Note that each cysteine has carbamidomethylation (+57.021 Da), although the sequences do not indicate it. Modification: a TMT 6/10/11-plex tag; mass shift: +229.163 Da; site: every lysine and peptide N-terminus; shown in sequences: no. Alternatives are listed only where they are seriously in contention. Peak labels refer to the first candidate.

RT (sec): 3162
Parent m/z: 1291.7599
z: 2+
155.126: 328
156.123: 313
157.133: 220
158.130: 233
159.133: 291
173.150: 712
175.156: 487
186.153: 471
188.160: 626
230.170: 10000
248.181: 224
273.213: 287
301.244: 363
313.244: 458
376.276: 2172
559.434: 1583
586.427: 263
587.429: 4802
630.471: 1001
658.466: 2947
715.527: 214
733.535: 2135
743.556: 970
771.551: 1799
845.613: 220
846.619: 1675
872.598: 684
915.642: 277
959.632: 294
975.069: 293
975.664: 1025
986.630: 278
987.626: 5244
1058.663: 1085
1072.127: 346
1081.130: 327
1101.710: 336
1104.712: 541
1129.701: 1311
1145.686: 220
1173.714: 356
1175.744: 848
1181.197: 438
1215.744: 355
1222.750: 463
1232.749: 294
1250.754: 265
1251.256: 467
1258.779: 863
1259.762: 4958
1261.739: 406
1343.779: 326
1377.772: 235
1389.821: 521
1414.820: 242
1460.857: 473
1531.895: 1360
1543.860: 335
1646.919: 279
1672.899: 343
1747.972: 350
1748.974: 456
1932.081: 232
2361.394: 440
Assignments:
- intact tag, 230.170
- y1, 376.276
- a1, 559.434
- b1, 587.429
- a2, 630.471
- b2, 658.466
- y2-H2O, 715.527
- y2, 733.535
- a3, 743.556
- b3, 771.551
- y3, 846.619
- b4, 872.598
- a5, 959.632
- y4, 975.664
- b5, 987.626
- b6, 1058.663
- a7, 1101.710
- y5, 1104.712
- b7, 1129.701
- y6, 1175.744
- p-CH4SO 2+, 1259.762
- b9-CH4SO, 1343.779
- y8-CH4SO, 1389.821
- b10-CH4SO, 1414.820
- y9-CH4SO, 1460.857
- y10-CH4SO, 1531.895
- b11-CH4SO, 1543.860
- y11-CH4SO, 1646.919
- b12-CH4SO, 1672.899
- y12-CH4SO, 1747.972
- y12-CH4SO M+1, 1748.974
- y14-CH4SO, 1932.081
Rank 1: KAITDAAM[+15.9949]MAEELKK [50%]; alternatively KAITDAAMM[+15.9949]AEELKK [45%]
Same sequence; the site is what is uncertain.
Neutral mass: 2581.505 Da

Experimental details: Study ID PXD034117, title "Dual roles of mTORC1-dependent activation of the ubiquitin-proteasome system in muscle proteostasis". The specimen is from Mus musculus. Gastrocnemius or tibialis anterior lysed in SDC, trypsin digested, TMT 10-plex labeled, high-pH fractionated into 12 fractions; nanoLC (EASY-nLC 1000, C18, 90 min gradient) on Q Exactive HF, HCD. Protein cleavage by trypsin. Measurements were performed with Q Exactive HF as the instrument.